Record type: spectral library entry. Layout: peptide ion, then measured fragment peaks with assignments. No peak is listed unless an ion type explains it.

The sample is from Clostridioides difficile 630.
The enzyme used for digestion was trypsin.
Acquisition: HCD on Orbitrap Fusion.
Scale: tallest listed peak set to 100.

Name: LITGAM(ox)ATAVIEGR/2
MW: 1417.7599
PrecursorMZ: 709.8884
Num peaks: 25
159.077 16 internal-TG
175.119 8 y1
199.180 100 a2
215.140 13 internal-IT
219.080 12 internal-AM(ox)
227.175 41 b2
230.115 29 internal-TGA
232.141 35 y2
276.100 9 internal-GAM(ox)
343.201 14 internal-ITGA
361.185 29 y3
364.209 10 y7-H2O^2
377.152 14 internal-TGAM(ox)
474.270 33 y4
573.335 30 y5
644.378 41 y6
745.421 83 y7
798.448 12 y8-H2O
816.455 99 y8
899.497 50 y9-CH4SO
963.498 23 y9
1027.552 49 y11-CH4SO
1091.556 22 y11
1128.604 77 y12-CH4SO
1192.607 30 y12
How sure: 99%

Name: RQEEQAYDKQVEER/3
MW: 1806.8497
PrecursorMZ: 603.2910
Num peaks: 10
175.118 34 y1
304.159 74 y2
532.272 87 y4
543.249 53 b4
660.334 94 y5
671.307 64 b5
714.357 43 a6
742.347 100 b6
903.454 84 y7
1020.437 95 b8
How sure: 99%

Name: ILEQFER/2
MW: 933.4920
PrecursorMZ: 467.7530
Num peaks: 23
158.092 3 y1-NH3
175.119 27 y1
199.180 61 a2
215.139 8 internal-LE-CO
227.176 14 b2
240.097 7 internal-EQ-H2O
243.133 5 internal-LE
249.125 3 internal-FE-CO
258.108 4 internal-EQ
277.116 5 internal-FE
287.134 5 y2-NH3
304.161 9 y2
387.165 3 internal-EQF-H2O
405.175 3 internal-EQF
434.204 9 y3-NH3
451.231 13 y3
561.278 7 y4-H2O
562.266 7 y4-NH3
579.289 34 y4
690.325 17 y5-H2O
708.332 100 y5
804.394 5 y6-NH3
821.416 56 y6
How sure: 99%